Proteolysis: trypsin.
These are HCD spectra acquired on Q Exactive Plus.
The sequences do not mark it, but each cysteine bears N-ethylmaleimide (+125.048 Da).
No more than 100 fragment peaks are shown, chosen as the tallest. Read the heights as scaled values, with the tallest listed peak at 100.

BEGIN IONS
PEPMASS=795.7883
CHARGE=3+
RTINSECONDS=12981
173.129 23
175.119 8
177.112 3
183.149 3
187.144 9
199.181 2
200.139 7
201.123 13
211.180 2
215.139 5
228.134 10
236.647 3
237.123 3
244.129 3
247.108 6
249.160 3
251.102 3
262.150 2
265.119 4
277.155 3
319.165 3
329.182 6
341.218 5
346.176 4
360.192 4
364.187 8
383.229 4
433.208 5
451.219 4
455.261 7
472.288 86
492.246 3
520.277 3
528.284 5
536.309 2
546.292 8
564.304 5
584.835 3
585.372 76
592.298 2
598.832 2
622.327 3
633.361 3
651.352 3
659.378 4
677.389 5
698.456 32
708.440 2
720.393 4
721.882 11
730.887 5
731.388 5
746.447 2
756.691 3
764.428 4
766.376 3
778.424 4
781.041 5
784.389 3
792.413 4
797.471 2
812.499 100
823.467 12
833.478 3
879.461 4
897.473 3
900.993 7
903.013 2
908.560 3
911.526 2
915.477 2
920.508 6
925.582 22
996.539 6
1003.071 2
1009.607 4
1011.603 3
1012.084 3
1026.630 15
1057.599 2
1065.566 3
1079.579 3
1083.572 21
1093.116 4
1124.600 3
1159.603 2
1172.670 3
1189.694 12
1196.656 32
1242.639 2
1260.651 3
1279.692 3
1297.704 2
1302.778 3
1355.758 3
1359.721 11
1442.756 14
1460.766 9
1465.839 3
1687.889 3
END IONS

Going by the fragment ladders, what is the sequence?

In neutral form, the 3+ precursor at m/z 795.7883 has a mass of 2384.343 Da.

Series: y; read from: C-terminus; start: water plus a proton (19.018):
y1 175.119: +156.101 = R
y2 262.150: +87.031 = S
y4 472.288: +210.138 = possibly L/I + P
y5 585.372: +113.084 = L/I
y6 698.456: +113.084 = L/I
y7 812.499: +114.043 = N
y8 925.582: +113.083 = L/I
y9 1026.630: +101.048 = T
y10 1189.694: +163.064 = Y
y11 1302.778: +113.084 = L/I
y12 1465.839: +163.061 = Y
From: last y ion; to: whole peptide (MH+); difference: 919.51 = a gap of unknown composition

b-ion ladder, read starting at the N-terminus, from a single proton (1.007):
b2 201.123: +200.116 = possibly L/I + S, or T + V
b3 364.187: +163.064 = Y
b4 451.219: +87.032 = S
b5 564.304: +113.085 = L/I
b6 677.389: +113.085 = L/I
b7 792.413: +115.024 = D
b8 920.508: +128.095 = K
b9 1083.572: +163.064 = Y
b10 1196.656: +113.084 = L/I
b11 1359.721: +163.065 = Y
b12 1460.766: +101.045 = T
b14 1687.889: +227.123 = possibly A + R, or L/I + N, or Q + V

Result: <200.116>YSLLDKYLYTLNLL<210.138>SR, incomplete where a mass is shown. L stands for leucine or isoleucine, which have the same mass.

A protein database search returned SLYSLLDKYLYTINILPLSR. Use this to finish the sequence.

200.116 Da is SL, whose residues add up to 200.116.
210.138 Da is PL, whose residues add up to 210.137.
Whole peptide: calculated 2384.336 Da, measured 2384.343.

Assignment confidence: very strong
Explained peaks: {"a2": 173.129, "y1": 175.119, "internal TI-CO": 187.144, "b2": 201.123, "internal TI": 215.139, "y4-NH3^2": 228.134, "y4^2": 236.647, "internal YT-CO": 237.123, "internal DK": 244.129, "internal YT-H2O": 247.108, "internal LY-CO": 249.160, "internal YS": 251.102, "y2": 262.150, "internal YT": 265.119, "internal LY": 277.155, "internal TIN": 329.182, "y6-NH3^2": 341.218, "b3-H2O": 346.176, "b3": 364.187, "b4-H2O": 433.208, "b4": 451.219, "y4-NH3": 455.261, "y4": 472.288, "internal YTIN": 492.246, "internal LDKY": 520.277, "a5": 536.309, "b5-H2O": 546.292, "b5": 564.304, "y5": 585.372, "b10^2": 598.832, "b6-H2O": 659.378, "b6": 677.389, "y6": 698.456, "b12-H2O^2": 721.882, "b12^2": 730.887, "b12^2 iso1": 731.388, "b13-H2O^2": 778.424, "b7": 792.413, "y13^2": 797.471, "y7": 812.499, "b15^2": 900.993, "y15-NH3^2": 903.013, "y8-NH3": 908.560, "y15^2": 911.526, "b8": 920.508, "y8": 925.582, "y17-NH3^2": 1003.071, "y9-NH3": 1009.607, "y9": 1026.630, "b9-H2O": 1065.566, "b9": 1083.572, "y18^2": 1093.116, "y10-NH3": 1172.670, "y10": 1189.694, "b10": 1196.656, "y11": 1302.778, "b11": 1359.721, "b12-H2O": 1442.756, "b12": 1460.766, "y12": 1465.839, "b14": 1687.889}